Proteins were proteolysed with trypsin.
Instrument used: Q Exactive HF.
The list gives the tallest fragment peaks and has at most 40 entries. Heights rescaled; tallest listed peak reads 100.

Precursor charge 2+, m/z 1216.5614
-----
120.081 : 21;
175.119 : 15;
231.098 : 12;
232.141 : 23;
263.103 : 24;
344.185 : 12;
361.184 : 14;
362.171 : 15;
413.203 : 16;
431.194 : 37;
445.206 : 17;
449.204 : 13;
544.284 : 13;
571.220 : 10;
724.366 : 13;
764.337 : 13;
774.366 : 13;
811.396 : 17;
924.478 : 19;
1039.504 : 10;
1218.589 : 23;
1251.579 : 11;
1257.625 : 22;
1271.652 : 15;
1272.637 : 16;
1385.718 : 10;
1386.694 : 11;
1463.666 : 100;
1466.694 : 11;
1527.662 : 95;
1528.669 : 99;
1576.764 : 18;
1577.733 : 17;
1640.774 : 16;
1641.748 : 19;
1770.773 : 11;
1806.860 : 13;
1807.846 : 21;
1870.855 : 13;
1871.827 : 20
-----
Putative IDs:
#1 FDVSITELPDEM[Oxidation]DLSSYIEGR: 99%
Theoretical neutral mass: 2431.1101 Da | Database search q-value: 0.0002 | Neutral mass: 2431.108 Da | Stretches of unproven order: F1-D2, T6-L8, P9-M12, S16-I18
Peak annotations:
m/z 120.081: immonium F
m/z 175.119: y1
m/z 231.098: internal TE
m/z 232.141: y2
m/z 263.103: b2
m/z 361.184: y3
m/z 362.171: b3
m/z 431.194: b4-H2O
m/z 449.204: b4
m/z 544.284: b5-H2O
m/z 724.366: y6
m/z 764.337: y13++
m/z 774.366: b7-H2O
m/z 811.396: y7
m/z 924.478: y8
m/z 1039.504: y9
m/z 1251.579: y11-CH4SO
m/z 1463.666: y13-CH4SO
m/z 1527.662: y13
m/z 1528.669: y13 isotope
m/z 1870.855: y16